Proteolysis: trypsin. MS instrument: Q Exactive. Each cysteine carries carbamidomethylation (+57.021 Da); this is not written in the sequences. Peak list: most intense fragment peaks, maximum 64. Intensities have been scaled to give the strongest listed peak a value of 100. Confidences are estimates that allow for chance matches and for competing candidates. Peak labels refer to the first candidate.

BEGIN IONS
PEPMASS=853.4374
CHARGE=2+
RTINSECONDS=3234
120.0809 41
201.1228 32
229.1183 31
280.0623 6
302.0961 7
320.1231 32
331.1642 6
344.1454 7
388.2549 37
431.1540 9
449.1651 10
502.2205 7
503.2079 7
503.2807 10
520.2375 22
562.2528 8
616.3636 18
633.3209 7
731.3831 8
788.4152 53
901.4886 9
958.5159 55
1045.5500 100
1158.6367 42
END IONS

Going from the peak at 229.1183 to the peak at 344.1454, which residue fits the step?
The gap is 115.0271, which matches aspartate (D), residue mass 115.0269.

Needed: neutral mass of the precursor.
The neutral mass is 1704.860 Da, from (m/z − 1.00728) × 2.

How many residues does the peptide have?
Residues: 17.

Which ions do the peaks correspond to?
388.2549 → y4
503.2807 → y5
616.3636 → y6
731.3831 → y7
788.4152 → y8
901.4886 → y9
958.5159 → y10
1045.5500 → y11
1158.6367 → y12
229.1183 → b2
344.1454 → b3
201.1228 → a2
302.0961 → internal EDG
320.1231 → internal DGF
449.1651 → internal EDGF
120.0809 → immonium F

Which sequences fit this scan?
VEDGFLSGIGDLDGALK - almost certain

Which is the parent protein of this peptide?
PA containing protein (RAM_04395, A0A9R0U696), residues 261 to 277.